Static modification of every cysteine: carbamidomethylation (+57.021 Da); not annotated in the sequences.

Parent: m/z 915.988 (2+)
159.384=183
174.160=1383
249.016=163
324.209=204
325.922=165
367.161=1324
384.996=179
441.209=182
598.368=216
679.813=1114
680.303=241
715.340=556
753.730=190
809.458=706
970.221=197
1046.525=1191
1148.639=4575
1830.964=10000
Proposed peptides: {"(pyro)-QPGTSTKPELPNPNLVR": "90%"}
Elemental formula: C80H131N23O26
Calculated mass: 1829.9636 Da
Intensity explained: 74%
Bonds covered: 4 of 16
From protein: E3 ubiquitin-protein ligase hecd-1 (hecd-1, V6CLA2)
Observed mass: 1829.961 Da
Residues the ladder does not order: Q1-T4, S5-K7, P8-L10, P11-N12, P13-R17
Fragment assignments:
mz,ion
367.161,b4
598.368,y5
809.458,y7
1148.639,y10
1830.964,p

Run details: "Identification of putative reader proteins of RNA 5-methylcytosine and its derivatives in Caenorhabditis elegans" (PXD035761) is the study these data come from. The analysed material came from Caenorhabditis elegans. The sample: material: whole worm lysate, RNA bait pulldown; time: gravid adult; medium: NGM plates with E. coli HB101. The digesting enzyme was trypsin. Measured on Q Exactive. These are deconvoluted peaks, so an ion of higher charge, the precursor included, can appear at its 1+ m/z.